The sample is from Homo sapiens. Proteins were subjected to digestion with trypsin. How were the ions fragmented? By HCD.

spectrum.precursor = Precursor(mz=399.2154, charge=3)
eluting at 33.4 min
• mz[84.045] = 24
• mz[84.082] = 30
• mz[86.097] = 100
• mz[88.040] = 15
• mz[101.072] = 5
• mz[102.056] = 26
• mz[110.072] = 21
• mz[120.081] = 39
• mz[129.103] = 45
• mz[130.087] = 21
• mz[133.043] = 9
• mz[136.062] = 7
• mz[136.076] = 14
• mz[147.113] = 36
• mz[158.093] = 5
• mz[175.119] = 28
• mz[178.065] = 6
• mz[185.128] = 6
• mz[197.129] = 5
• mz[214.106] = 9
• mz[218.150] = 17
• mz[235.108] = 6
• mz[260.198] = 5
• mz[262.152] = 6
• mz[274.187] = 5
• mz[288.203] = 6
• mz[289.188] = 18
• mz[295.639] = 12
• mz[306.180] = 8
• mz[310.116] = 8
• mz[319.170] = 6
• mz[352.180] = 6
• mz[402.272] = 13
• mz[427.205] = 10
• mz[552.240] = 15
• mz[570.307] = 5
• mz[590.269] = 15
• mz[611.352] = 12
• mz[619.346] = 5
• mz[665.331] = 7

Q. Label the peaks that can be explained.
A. 147.113 -> y1 +K, 218.150 -> y2 +A, 289.188 -> y3 +A, 402.272 -> y4 +L, 552.240 -> b5, 665.331 -> b6 +L, 129.103 -> y1-H2O, 130.087 -> y1-NH3, 310.116 -> internal HGD, 84.045 -> E-H2O immonium, 84.082 -> K-NH3 immonium, 86.097 -> L/I immonium, 88.040 -> D immonium, 102.056 -> E immonium, 110.072 -> H immonium

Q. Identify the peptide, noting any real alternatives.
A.
#1 IEHGDLELAAK | 99%

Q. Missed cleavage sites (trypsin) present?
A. No, none.

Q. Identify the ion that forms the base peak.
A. The identity of the m/z 86.097 peak is L/I immonium: the immonium ion of leucine or isoleucine.

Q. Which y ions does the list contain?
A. y1, y2, y3 and y4.

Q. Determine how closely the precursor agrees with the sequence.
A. m/z calculated: 399.2154. Resulting error: -0.1 ppm.